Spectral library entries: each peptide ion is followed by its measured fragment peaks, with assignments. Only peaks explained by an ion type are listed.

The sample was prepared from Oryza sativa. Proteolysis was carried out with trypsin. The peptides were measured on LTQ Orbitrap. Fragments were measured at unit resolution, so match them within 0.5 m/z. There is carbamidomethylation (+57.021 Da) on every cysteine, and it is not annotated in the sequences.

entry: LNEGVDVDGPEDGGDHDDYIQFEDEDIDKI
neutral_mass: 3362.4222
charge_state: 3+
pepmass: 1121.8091
mz_array: [710.3, 711.4, 847.3, 976.4, 1000.3, 1034.3, 1057.1, 1062.4, 1176.3, 1194.8, 1233.2, 1251.4, 1252.8, 1259.1, 1261.8, 1310.1, 1319.0, 1368.9, 1425.9, 1475.8, 1486.3, 1495.1, 1504.4, 1527.6, 1552.6, 1560.0, 1568.8, 1642.6, 1982.8]
intensity_array: [10, 5, 7, 6, 4, 4, 16, 30, 9, 7, 18, 9, 14, 7, 100, 12, 54, 39, 49, 9, 4, 15, 34, 4, 11, 17, 15, 7, 4]
label: ["b7-NH3", "b7-NH3 iso1", "y7", "y8", "b19++", "y17++", "b20++", "y18++", "y20-NH3++", "b22++", "y21++", "y10", "y22-H2O++", "b23++", "y22++", "y23-H2O++", "y23++", "y24++", "y25++", "y26++", "b27-H2O++", "b27++ or y27-H2O++", "y27++", "y12", "b28++", "y28-H2O++ or y28-NH3++", "y28++", "y13", "b19-NH3"]
Confidence: 0.99

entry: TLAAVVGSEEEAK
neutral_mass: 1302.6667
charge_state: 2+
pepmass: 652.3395
mz_array: [286.0, 456.1, 537.2, 555.2, 594.3, 605.4, 612.2, 692.3, 699.4, 749.3, 828.3, 848.5, 957.4, 1086.3, 1089.6]
intensity_array: [5, 10, 20, 24, 6, 5, 8, 10, 6, 100, 11, 50, 7, 7, 29]
label: ["b3", "b5", "b6-H2O", "b6", "b7-H2O", "y5", "b7", "y6", "b8", "y7", "b9", "y8", "b10", "b11", "y11"]
Confidence: 0.99

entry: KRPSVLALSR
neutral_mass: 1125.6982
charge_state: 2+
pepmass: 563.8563
mz_array: [175.2, 268.2, 285.3, 446.5, 500.0, 555.2, 681.5, 745.4, 752.7, 824.5, 842.6, 843.6, 865.7, 934.6, 952.6]
intensity_array: [4, 20, 22, 6, 21, 75, 3, 6, 6, 4, 100, 30, 8, 6, 5]
label: ["y1", "b2-NH3", "b2", "y4", "y9++", "prec-H2O++", "b6", "y7", "b7", "y8-H2O", "y8", "y8 iso1", "b8", "b9-H2O", "b9"]
Confidence: 0.99

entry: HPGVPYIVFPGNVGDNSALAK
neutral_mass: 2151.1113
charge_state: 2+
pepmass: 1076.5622
mz_array: [373.3, 603.5, 645.5, 746.5, 764.3, 775.4, 845.3, 846.3, 863.5, 881.7, 930.9, 959.7, 992.5, 993.5, 1008.2, 1010.5, 1011.5, 1124.5, 1142.5, 1143.6, 1271.5, 1272.4, 1289.6, 1290.6, 1359.7, 1388.6, 1389.6, 1501.8, 1531.7, 1549.7, 1761.8, 1762.9, 1860.9, 1861.8, 1900.1, 1917.1, 1918.0, 1918.9]
intensity_array: [3, 14, 3, 6, 3, 7, 17, 3, 7, 12, 12, 20, 29, 5, 100, 11, 5, 6, 58, 14, 4, 3, 35, 11, 5, 17, 6, 6, 17, 6, 34, 13, 18, 9, 3, 5, 44, 22]
label: ["b4-H2O", "y6", "y13++", "b7-H2O", "b7", "y8", "b8-H2O", "b8-H2O iso1", "b8", "y17++", "y18++", "y19++", "b9-H2O", "b9-H2O iso1", "y20++", "b9", "b9 iso1", "y12-H2O", "y12", "y12 iso1", "y13-H2O", "y13-H2O iso1", "y13", "y13 iso1", "b13-H2O", "y14", "y14 iso1", "y15", "b15-H2O", "b15", "y17", "y17 iso1", "y18", "y18 iso1", "y19-H2O", "b19-H2O", "y19", "y19 iso1"]
Confidence: 0.99

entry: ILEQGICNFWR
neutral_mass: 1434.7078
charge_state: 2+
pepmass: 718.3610
mz_array: [227.1, 361.3, 484.4, 508.3, 540.7, 541.4, 605.4, 622.4, 636.4, 654.3, 661.9, 709.5, 765.5, 782.4, 783.4, 814.3, 895.6, 928.4, 952.5, 953.5, 1058.4, 1063.6, 1075.4, 1080.4, 1209.5, 1210.7, 1261.6]
intensity_array: [4, 27, 5, 21, 9, 8, 29, 33, 8, 18, 13, 5, 4, 100, 12, 4, 16, 4, 63, 10, 10, 6, 16, 31, 31, 4, 8]
label: ["b2", "y2", "b4", "y3", "y8++", "b5", "y9++ or y4-NH3", "y4", "b6-H2O", "b6", "y10++", "prec-H2O++", "y5-NH3", "y5", "y5 iso1", "b7", "y6", "b8", "y7", "y7 iso1", "b9-NH3", "y8-NH3", "b9", "y8", "y9", "y9 iso1", "b10"]
Confidence: 0.99